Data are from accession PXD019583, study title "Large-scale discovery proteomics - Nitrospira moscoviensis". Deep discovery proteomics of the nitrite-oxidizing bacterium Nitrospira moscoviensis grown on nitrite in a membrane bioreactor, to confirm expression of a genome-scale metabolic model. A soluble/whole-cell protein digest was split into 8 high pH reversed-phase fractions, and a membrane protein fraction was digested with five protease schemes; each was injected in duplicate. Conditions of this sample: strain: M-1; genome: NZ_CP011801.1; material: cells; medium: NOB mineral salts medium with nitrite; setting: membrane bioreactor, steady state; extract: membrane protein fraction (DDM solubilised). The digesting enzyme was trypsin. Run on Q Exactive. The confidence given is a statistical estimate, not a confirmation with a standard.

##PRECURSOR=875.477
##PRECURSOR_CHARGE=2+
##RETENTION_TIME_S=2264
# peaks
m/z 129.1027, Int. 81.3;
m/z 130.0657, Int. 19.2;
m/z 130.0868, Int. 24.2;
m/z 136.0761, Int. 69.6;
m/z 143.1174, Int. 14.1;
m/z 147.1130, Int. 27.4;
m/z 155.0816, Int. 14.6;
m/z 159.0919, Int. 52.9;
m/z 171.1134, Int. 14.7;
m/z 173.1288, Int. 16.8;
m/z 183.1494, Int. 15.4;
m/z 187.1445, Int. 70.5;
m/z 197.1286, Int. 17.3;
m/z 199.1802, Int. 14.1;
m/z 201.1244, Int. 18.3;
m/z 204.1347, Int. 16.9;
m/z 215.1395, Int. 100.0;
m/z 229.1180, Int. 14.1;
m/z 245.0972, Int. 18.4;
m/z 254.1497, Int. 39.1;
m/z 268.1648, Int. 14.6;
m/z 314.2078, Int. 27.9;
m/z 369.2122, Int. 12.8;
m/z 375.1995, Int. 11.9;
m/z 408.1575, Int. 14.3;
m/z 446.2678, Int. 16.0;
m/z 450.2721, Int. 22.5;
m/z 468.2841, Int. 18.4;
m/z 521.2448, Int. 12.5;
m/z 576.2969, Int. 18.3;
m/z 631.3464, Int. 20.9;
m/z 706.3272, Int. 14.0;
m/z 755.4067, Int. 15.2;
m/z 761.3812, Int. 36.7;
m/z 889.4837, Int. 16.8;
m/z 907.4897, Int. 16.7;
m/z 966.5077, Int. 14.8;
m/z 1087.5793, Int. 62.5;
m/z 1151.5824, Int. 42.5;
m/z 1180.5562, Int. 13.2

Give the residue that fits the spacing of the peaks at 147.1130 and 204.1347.
The match is glycine (G): gap 57.0217, residue mass 57.0215.

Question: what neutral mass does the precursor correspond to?
1748.939 Da = 2 × (m/z − 1.00728).

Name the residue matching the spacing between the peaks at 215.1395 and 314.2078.
Gap 99.0683: valine (V), residue mass 99.0684.

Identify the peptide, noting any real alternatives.
1. TLVATLPM[+15.9949]YLNALEGK	very high, 99%

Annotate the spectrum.
y1-H2O at 129.10, y1-NH3 at 130.09, imm. Y at 136.08, VA-CO internal at 143.12, y1 at 147.11, VA internal at 171.11, a2 at 187.14, b2-H2O at 197.13, y2 at 204.13, b2 at 215.14, PM[+15.9949] internal at 245.10, b3 at 314.21, PM[+15.9949]Y internal at 408.16, b5-H2O at 468.28, LPM[+15.9949]Y internal at 521.24, y10++ at 576.30, y6 at 631.35, PM[+15.9949]YLNA internal at 706.33, y8-H2O at 889.48, y8 at 907.49, y10-CH4SO at 1087.58, y10 at 1151.58

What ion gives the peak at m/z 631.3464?
m/z 631.3464, ion y6, the last 6 residues (NALEGK), charge 1+.

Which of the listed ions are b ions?
b2 and b3.

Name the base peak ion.
Peak m/z 215.1395 -> b2: the first 2 residues (TL), charge 1+.